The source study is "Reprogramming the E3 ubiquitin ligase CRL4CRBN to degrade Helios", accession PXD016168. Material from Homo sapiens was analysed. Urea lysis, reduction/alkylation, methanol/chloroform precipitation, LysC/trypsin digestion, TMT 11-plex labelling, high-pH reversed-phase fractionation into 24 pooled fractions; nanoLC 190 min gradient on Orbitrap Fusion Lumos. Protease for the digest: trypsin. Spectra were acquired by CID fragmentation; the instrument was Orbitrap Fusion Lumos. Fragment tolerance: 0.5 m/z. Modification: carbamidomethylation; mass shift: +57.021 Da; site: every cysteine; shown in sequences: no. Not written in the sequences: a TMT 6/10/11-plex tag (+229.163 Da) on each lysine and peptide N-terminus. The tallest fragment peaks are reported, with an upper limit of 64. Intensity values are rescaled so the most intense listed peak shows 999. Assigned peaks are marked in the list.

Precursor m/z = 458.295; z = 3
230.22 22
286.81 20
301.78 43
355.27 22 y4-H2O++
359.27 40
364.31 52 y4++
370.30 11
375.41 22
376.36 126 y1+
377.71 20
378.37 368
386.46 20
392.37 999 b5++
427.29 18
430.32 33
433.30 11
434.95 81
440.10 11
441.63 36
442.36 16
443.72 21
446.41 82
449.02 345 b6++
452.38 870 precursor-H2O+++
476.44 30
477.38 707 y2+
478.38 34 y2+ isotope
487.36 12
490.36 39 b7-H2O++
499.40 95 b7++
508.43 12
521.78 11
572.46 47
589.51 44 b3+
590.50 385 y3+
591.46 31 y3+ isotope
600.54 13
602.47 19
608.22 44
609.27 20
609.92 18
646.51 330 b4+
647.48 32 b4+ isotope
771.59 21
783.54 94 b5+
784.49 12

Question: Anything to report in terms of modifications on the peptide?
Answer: No, nothing to report.

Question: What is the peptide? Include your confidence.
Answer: VLFGHLTK
How sure: 0.99

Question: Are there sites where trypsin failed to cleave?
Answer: No site was missed.